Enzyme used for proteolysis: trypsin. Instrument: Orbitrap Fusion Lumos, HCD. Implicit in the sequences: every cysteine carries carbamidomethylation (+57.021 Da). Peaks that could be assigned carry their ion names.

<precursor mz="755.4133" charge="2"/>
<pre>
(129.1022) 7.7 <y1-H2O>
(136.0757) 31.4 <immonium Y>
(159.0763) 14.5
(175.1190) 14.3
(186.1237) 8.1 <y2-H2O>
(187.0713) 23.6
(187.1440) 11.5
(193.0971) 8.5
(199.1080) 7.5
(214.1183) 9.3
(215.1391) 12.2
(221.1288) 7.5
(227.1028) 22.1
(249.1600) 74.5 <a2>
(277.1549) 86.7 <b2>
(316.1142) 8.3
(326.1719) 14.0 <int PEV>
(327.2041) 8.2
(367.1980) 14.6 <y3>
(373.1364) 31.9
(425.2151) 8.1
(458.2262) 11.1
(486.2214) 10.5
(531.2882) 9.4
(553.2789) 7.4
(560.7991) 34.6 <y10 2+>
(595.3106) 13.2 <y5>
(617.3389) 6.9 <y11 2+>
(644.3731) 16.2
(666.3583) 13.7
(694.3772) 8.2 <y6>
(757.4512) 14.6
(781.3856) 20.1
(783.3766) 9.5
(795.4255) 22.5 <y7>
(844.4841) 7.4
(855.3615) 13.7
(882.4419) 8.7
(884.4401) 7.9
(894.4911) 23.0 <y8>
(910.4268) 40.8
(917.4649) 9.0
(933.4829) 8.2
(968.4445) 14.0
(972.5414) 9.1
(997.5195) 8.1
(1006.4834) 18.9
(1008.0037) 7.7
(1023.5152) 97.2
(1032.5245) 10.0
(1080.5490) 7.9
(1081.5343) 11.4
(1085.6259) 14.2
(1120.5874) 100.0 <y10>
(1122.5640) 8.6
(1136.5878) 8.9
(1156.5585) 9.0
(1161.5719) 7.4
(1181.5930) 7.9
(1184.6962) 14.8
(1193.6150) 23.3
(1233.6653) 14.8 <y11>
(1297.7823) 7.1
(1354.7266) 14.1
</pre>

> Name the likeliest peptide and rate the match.
YLLPEVTVLDYGK (very high)